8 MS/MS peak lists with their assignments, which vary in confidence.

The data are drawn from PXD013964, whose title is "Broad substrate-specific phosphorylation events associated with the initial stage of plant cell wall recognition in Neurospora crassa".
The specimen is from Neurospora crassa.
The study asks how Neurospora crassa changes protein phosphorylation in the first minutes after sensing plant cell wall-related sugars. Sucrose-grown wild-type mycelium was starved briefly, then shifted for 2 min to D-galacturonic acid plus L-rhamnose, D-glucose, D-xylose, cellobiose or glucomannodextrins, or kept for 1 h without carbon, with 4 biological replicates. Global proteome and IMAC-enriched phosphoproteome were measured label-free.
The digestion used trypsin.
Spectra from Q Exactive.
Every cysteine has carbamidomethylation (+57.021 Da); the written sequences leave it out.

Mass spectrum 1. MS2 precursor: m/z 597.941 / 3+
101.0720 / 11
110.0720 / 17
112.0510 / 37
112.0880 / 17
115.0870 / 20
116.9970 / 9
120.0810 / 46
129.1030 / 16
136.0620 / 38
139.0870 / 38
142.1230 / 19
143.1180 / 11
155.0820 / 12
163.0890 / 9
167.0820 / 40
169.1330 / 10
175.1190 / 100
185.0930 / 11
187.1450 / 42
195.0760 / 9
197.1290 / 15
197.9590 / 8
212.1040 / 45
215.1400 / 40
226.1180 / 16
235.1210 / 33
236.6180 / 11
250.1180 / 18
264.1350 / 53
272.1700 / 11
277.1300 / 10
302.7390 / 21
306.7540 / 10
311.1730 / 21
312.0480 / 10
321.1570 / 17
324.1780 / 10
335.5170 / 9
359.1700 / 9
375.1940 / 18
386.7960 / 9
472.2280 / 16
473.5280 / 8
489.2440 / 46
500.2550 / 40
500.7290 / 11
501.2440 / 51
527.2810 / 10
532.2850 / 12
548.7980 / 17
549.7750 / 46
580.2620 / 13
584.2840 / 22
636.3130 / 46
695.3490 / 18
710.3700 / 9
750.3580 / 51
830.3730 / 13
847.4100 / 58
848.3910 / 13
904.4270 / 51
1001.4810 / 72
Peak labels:
mz,ion
175.12,y1 +R
375.19,y3 +AE
489.24,y4 +N
636.31,y5 +F
750.36,y6 +N
847.41,y7 +P
904.43,y8 +G
1001.48,y9 +P
501.24,y9++
549.78,y10++ +P
215.14,b2 +LT
527.28,b5 +NPT
830.37,y7-NH3
584.28,y11-H3PO4++
197.13,b2-H2O
311.17,b3-H2O
187.15,a2
155.08,internal-PG
212.10,internal-NP
359.17,internal-PNF
112.09,imm. R-NH3
120.08,imm. F
Putative peptide: LTNPTS(+79.97)PPGPNFNAER
Assignment confidence: almost certain
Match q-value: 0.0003; Protein: Serine/threonine-protein kinase TOR (NCU05608, Q7S6V7)

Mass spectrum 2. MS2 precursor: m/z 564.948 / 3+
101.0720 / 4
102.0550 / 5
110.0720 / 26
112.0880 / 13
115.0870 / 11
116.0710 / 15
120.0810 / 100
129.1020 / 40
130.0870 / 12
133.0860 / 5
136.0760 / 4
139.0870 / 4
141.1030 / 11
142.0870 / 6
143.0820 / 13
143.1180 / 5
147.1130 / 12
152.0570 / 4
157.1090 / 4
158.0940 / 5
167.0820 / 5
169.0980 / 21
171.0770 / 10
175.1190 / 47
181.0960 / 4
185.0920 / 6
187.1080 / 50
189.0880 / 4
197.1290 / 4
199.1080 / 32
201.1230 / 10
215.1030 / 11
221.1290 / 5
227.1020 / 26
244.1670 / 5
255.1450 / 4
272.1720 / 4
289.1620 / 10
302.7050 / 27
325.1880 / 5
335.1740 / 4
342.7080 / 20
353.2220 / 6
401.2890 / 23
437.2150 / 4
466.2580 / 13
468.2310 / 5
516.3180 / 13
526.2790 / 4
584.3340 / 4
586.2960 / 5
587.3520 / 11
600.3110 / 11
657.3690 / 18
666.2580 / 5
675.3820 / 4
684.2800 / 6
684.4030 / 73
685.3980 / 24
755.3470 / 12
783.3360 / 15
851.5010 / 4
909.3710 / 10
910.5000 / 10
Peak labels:
mz,ion
175.12,y1 +R
401.29,y3 +LL
516.32,y4 +D
587.35,y5 +A
684.40,y6 +P
342.71,y6++
910.50,y8 +PE
684.28,b6
783.34,b7 +V
157.11,y1-H2O
158.09,y1-NH3
586.30,b6-H3PO4
666.26,b6-H2O
755.35,a7
102.06,imm. E
112.09,imm. R-NH3
Putative peptide: SRTT(+79.97)TGVPEPADLLR
Assignment confidence: less likely
Not ruled out: SRT(+79.97)TTGVPEPADLLR (less likely); S(+79.97)RTTTGVPEPADLLR (less likely); SRTTT(+79.97)GVPEPADLLR (less likely)
The fragments leave the site open.
Protein: RING-type E3 ubiquitin transferase (NCU01964, Q7RW02)

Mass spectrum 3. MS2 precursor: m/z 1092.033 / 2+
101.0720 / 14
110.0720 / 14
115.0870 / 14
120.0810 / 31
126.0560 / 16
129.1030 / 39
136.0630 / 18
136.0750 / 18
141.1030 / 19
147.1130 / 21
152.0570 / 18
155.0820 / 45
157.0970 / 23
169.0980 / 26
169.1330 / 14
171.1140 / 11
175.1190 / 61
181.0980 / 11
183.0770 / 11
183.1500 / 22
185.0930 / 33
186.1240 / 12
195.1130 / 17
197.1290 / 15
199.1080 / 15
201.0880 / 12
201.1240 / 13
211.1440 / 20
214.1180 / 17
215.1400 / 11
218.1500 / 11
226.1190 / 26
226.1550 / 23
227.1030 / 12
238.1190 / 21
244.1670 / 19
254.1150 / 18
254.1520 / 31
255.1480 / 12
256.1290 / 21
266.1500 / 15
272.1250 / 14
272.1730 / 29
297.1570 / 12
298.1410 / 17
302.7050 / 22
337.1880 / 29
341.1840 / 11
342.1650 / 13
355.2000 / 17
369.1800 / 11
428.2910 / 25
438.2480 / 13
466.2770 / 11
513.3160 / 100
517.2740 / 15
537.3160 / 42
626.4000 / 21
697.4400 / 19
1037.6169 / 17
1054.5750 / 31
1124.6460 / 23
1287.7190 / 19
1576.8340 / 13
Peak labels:
mz,ion
175.12,y1 +R
513.32,y4 +PIQ
626.40,y5 +L
697.44,y6 +A
185.09,b2 +SP
256.13,b3 +A
1037.62,y10-H3PO4
1124.65,y11-H3PO4
1287.72,y12-H3PO4
1576.83,y15-H3PO4
238.12,b3-H2O
157.10,a2
226.12,internal-APG
254.15,internal-PGV
266.15,internal-PAP
355.20,internal-PGVT
101.07,imm. Q
136.08,imm. Y
Putative peptide: SPAPGVTSTYSGS(+79.97)TIALPIQR
Assignment confidence: about even
Not ruled out: SPAPGVTSTYSGST(+79.97)IALPIQR (less likely)
The fragments leave the site open.
Protein: non-specific serine/threonine protein kinase (vel, Q7RYQ4)

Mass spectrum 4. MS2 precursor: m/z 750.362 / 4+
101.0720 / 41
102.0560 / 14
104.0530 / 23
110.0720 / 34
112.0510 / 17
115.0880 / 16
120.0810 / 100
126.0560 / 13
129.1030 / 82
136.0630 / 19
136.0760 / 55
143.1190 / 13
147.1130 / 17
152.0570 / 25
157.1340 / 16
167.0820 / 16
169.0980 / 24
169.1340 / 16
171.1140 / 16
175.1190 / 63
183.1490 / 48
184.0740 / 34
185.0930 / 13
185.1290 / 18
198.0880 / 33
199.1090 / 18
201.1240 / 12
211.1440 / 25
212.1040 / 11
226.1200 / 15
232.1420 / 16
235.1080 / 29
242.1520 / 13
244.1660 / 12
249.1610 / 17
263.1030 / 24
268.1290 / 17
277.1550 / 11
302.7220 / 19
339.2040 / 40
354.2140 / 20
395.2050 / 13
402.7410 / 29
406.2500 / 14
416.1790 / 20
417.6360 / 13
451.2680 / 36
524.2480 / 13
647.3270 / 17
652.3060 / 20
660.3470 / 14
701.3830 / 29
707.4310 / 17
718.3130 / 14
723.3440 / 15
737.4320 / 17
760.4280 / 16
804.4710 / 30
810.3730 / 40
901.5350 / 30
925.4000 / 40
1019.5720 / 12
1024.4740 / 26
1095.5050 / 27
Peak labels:
mz,ion
175.12,y1 +R
232.14,y2 +G
395.21,y3 +Y
524.25,y4 +E
652.31,y5 +Q
723.34,y6 +A
810.37,y7 +S
925.40,y8 +D
1024.47,y9 +V
1095.51,y10 +A
718.31,b14-NH3++
101.07,a1
339.20,internal-PLQ
416.18,internal-SAQE
102.06,imm. E
136.08,imm. Y
Putative peptide: QNS(+79.97)TATKEPSVAGTPLQIAVDSAQEYGR
Assignment confidence: less likely
Not ruled out: QNSTATKEPSVAGT(+79.97)PLQIAVDSAQEYGR (less likely); QNSTATKEPS(+79.97)VAGTPLQIAVDSAQEYGR (less likely); QNST(+79.97)ATKEPSVAGTPLQIAVDSAQEYGR (less likely)
The fragments leave the site open.

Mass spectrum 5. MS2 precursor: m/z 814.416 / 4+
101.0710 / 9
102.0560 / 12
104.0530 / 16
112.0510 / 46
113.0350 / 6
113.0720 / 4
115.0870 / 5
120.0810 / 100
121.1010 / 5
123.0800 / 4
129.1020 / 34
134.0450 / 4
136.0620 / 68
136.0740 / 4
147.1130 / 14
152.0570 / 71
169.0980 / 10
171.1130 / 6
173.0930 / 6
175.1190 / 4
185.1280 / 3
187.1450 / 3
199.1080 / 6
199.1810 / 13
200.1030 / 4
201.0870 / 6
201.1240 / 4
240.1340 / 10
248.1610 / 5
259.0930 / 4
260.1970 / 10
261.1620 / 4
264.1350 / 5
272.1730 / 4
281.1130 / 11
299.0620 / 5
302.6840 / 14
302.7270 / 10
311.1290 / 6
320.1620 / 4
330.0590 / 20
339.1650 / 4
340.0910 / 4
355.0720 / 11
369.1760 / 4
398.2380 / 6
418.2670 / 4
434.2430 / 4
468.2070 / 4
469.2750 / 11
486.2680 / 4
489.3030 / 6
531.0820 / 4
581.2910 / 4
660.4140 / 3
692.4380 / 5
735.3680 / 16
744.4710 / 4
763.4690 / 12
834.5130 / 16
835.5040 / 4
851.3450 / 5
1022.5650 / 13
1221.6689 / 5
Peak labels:
mz,ion
147.11,y1 +K
260.20,y2 +L
187.15,y3++ +L
692.44,y6 +TFA
763.47,y7 +A
834.51,y8 +A
1022.57,y10 +GM
1221.67,y12 +AQ
173.09,b2 +AT
340.09,b3 +S(+79.97)
851.35,b8
129.10,y1-H2O
339.17,b4-H3PO4
320.16,internal-ATF
101.07,imm. Q
102.06,imm. E
104.05,imm. M
120.08,imm. F
Putative peptide: ATS(+79.97)PTAELPTTGVEEEKLVAQGMAATFALLK
Assignment confidence: highly likely
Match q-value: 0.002; Protein: SART-1 protein (NCU11222, A7UW23)

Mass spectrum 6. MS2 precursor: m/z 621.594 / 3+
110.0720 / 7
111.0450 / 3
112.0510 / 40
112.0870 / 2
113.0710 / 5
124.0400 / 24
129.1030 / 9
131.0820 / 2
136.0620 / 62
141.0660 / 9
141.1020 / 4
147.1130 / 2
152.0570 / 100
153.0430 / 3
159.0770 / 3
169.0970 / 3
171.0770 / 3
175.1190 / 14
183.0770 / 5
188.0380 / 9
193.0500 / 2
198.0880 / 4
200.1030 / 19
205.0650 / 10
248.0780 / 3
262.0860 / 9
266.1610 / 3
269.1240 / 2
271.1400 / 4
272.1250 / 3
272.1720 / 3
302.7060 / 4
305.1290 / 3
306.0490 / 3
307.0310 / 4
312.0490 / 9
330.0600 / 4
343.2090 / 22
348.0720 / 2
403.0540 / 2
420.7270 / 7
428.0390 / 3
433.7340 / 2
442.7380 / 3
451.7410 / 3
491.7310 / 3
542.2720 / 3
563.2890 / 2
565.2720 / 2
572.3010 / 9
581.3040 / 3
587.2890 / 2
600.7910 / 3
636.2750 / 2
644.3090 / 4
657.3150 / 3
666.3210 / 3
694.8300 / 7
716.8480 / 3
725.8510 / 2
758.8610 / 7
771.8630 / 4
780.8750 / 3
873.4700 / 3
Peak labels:
mz,ion
175.12,y1 +R
343.21,y3 +PA
491.73,y9++
636.28,y12++ +SSD
205.07,b2 +GM(+15.99)
262.09,b3 +G
442.74,y9-H3PO4++
587.29,y12-H3PO4++
666.32,y14-H3PO4++
716.85,y15-H3PO4++
780.88,y17-H3PO4++
141.07,b2-CH4SO
198.09,b3-CH4SO
269.12,b4-CH4SO
112.09,imm. R-NH3
Putative peptide: GM(+15.99)GATSASSDGSGRTT(+79.97)PAR
Assignment confidence: about even
Not ruled out: GM(+15.99)GATSASSDGS(+79.97)GRTTPAR (less likely); GM(+15.99)GATSASSDGSGRT(+79.97)TPAR (less likely)
The fragments leave the site open.
Protein: Actin-related protein 2/3 complex subunit 5 (NCU03438, Q1K5B4)

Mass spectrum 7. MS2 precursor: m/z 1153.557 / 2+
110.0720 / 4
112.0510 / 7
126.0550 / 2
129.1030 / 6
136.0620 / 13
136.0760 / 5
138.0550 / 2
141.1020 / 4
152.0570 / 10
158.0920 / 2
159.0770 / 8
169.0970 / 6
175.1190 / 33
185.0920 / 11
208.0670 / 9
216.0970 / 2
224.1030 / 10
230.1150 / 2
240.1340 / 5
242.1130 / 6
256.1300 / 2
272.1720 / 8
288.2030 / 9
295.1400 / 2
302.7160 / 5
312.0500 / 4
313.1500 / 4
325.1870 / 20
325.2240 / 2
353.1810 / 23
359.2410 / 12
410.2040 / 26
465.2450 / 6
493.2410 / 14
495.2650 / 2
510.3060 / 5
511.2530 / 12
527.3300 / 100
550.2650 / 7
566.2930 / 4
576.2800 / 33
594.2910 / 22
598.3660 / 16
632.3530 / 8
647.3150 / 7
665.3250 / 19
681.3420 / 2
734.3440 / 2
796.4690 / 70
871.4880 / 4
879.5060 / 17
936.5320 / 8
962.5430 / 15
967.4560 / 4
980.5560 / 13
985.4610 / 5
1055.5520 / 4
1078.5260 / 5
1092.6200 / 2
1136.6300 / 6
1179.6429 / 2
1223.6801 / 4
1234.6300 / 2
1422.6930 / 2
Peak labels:
mz,ion
175.12,y1 +R
288.20,y2 +I
359.24,y3 +A
527.33,y5 +PA
598.37,y6 +A
796.47,y8 +PT
1078.53,y10 +TT(+79.97)
1234.63,y12 +GV
1422.69,y14 +TS
353.18,b4
410.20,b5 +G
511.25,b6 +T
985.46,b11
158.09,y1-NH3
510.31,y5-NH3
879.51,y9-H3PO4
980.56,y10-H3PO4
1136.63,y12-H3PO4
1223.68,y13-H3PO4
493.24,b6-H2O
594.29,b7-H2O
665.33,b8-H2O
967.46,b11-H2O
325.19,a4
141.10,internal-AP-CO
159.08,internal-GT
169.10,internal-AP
216.10,internal-NT
240.13,internal-APA
Putative peptide: (-17.03)-QAGLGTTASNTSGVTT(+79.97)PTAPAAIR
Assignment confidence: highly likely
Not ruled out: (-17.03)-QAGLGTTASNTSGVT(+79.97)TPTAPAAIR (less likely)
The fragments leave the site open.
Protein: Serine/threonine protein kinase (stk-46, V5IPB8)

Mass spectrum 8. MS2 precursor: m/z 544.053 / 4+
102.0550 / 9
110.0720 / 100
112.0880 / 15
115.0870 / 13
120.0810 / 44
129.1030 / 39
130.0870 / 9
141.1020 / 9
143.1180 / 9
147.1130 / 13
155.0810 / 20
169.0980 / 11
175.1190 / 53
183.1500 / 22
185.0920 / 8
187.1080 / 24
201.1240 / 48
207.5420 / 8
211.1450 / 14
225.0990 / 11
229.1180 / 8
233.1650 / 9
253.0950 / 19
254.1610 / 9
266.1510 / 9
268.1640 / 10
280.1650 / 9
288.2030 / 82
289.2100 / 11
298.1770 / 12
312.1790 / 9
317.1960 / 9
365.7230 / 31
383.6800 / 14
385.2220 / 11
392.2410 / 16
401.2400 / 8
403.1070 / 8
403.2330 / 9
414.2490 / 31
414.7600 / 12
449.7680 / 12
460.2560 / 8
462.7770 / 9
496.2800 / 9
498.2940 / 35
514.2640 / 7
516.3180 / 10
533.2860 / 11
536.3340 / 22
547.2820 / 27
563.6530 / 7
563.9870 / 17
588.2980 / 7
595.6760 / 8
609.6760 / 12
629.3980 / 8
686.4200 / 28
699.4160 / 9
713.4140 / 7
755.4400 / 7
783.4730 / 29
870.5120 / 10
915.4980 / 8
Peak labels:
mz,ion
175.12,y1 +R
288.20,y2 +L
403.23,y3 +D
516.32,y4 +I
629.40,y5 +L
686.42,y6 +G
783.47,y7 +P
392.24,y7++
870.51,y8 +S
254.16,b2 +RP
547.28,b10++
385.22,y3-H2O
713.41,y14-NH3++
536.33,b5-H3PO4
317.20,b6-H3PO4++
365.72,b7-H3PO4++
414.25,b8-H3PO4++
462.78,b9-H3PO4++
266.15,internal-PPA
268.16,internal-PGL
280.17,internal-PLS-H2O
298.18,internal-PLS
460.26,internal-PPPPA
496.28,internal-PGLID
112.09,imm. R-NH3
Putative peptide: RPKAT(+79.97)PPPPAPLSPGLIDLR
Assignment confidence: almost certain
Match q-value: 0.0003; Protein: Multisynthetase complex auxiliary component p43 (NCU06307, Q7SAC3)